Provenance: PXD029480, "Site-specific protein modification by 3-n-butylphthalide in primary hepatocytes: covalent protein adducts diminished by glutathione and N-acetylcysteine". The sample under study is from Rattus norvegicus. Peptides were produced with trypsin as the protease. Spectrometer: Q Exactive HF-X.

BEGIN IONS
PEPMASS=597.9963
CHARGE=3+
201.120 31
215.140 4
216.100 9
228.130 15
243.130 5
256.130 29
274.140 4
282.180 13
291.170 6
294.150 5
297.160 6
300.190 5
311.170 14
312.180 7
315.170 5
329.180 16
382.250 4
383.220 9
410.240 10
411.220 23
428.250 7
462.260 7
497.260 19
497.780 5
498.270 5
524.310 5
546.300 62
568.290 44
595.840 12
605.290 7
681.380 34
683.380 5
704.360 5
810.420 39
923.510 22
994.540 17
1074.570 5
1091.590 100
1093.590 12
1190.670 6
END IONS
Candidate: SSVQSIVPALEIANAHR (almost certain, 99%)
PTMs: none; Molecular formula: C77H130N24O25; Precursor error: +1.8 ppm; Share of listed intensity explained: 75%; Cleavages seen: 11 of 16; Measured neutral mass: 1790.967 Da
Assignments: 312.180: y2 +HR, 383.220: y3 +A, 497.260: y4 +N, 568.290: y5 +A, 681.380: y6 +I, 810.420: y7 +E, 923.510: y8 +L, 462.260: y8^2, 994.540: y9 +A, 497.780: y9^2, 1091.590: y10 +P, 546.300: y10^2, 1190.670: y11 +V, 595.840: y11^2, 274.140: b3 +SSV, 1074.570: y10-17, 256.130: b3-18, 683.380: b7-18, 1093.590: b11-18, 216.100: int QS, 282.180: int PAL, 315.170: int SVQ, 428.250: int VQSI, 524.310: int PALEI